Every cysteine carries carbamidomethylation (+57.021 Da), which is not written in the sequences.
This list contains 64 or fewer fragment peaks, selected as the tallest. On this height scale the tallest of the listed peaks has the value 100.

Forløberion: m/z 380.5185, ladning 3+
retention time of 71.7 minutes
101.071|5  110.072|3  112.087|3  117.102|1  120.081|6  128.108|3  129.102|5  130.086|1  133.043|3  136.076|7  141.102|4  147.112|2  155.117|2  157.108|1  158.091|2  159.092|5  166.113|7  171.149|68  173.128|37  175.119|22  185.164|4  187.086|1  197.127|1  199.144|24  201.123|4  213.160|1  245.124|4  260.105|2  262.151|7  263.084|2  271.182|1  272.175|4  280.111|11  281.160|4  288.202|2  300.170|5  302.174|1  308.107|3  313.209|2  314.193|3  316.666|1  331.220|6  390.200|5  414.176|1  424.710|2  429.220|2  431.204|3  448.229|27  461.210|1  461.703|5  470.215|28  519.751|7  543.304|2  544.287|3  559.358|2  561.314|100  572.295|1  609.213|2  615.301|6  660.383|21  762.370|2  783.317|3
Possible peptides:
* TVCFWDRR, probability 99%
Chemical formula: C50H74N16O13S
Intensity explained: 32%
Bonds covered: 6 of 7
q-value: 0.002
Protein match: Myeloid-associated differentiation marker (Myadm, O35682)
Position in protein: 284-291
Species: Mus musculus
Measured neutral mass: 1138.534 Da
Specificity: one end was not made by the enzyme
Residues the ladder does not order: W5-D6
Fragment matches:
ion	m/z
y1	175.119
y2	331.220
y2²⁺	166.113
y4²⁺	316.666
y5²⁺	390.200
y6²⁺	470.215
y7²⁺	519.751
b2	201.123
y1-H2O	157.108
y1-NH3	158.091
y2-H2O	313.209
y2-NH3	314.193
y3-NH3	429.220
y4-NH3	615.301
y5-NH3	762.370
y6-H2O²⁺	461.210
y6-NH3²⁺	461.703
a2	173.128
CFWD internal	609.213
imm. R-NH3	112.087
imm. F	120.081
imm. C(cam)	133.043
imm. W	159.092

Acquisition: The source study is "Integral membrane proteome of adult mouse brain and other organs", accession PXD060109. The sample derives from Mus musculus. Sample conditions: genotype: wild type; material: spleen; extract: integral membrane fraction (carbonate-extracted); time: adult. Digestion protease: trypsin.